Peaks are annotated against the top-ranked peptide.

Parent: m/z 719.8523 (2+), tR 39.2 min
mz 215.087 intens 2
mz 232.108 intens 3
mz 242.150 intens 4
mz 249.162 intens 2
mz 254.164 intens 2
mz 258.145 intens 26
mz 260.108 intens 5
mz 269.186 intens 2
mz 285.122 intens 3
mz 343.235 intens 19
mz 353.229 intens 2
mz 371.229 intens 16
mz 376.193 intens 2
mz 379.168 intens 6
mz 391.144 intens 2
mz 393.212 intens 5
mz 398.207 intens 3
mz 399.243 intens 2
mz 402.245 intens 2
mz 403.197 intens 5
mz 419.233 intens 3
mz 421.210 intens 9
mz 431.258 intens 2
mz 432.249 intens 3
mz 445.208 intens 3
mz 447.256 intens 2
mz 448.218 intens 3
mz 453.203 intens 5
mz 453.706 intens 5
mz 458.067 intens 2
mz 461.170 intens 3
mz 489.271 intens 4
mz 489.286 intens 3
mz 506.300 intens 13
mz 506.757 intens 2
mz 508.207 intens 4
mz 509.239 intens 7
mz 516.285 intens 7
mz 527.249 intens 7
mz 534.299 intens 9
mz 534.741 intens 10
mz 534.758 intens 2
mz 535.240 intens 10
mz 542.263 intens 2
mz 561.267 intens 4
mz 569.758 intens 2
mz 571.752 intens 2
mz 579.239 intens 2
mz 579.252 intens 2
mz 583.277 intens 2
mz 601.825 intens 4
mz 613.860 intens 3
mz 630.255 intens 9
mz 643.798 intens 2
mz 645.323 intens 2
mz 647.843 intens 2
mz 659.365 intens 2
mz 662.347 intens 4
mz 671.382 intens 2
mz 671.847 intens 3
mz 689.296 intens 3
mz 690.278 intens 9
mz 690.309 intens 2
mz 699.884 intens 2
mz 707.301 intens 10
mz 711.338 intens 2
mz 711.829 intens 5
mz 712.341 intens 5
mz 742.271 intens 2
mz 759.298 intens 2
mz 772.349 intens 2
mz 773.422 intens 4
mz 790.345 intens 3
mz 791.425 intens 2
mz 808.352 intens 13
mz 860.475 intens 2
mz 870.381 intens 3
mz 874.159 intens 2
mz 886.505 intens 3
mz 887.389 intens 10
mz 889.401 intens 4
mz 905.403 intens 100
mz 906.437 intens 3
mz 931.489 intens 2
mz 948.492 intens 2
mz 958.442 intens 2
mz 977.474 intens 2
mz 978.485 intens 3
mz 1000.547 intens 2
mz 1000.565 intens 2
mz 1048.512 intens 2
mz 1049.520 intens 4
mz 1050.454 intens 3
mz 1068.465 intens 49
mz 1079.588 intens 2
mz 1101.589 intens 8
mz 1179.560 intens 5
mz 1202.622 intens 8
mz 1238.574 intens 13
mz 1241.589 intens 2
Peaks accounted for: 379.168 is y3 +CEK | 508.207 is y4 +E | 579.239 is y5 +A | 707.301 is y6 +Q | 808.352 is y7 +T | 905.403 is y8 +P | 453.203 is y8^2 | 1068.465 is y9 +Y | 534.741 is y9^2 | 1238.574 is y11 +GL | 258.145 is b3 +SLG | 371.229 is b4 +L | 931.489 is b9 | 689.296 is y6-H2O | 690.278 is y6-NH3 | 790.345 is y7-H2O | 887.389 is y8-H2O | 1050.454 is y9-H2O | 516.285 is b5-H2O | 343.235 is a4 | 711.338 is precursor-NH3^2 | 527.249 is PTQAE internal | 630.255 is PTQAEC internal | 453.706 is y8^2+i | 535.240 is y9^2+i
Potential peptides:
* SLGLYPTQAECEK	0.50
* SLGIYPTQAECEK	0.50
The sequence fits with Ile and with Leu.

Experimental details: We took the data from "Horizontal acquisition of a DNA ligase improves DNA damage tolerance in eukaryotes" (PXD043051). The biological source of the sample is Adineta vaga. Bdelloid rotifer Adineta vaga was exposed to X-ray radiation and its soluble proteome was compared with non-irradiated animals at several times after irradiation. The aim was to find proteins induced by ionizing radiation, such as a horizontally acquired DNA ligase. Experimental condition: material: whole animal soluble protein extract. Proteolysis: trypsin. Acquired on timsTOF Pro.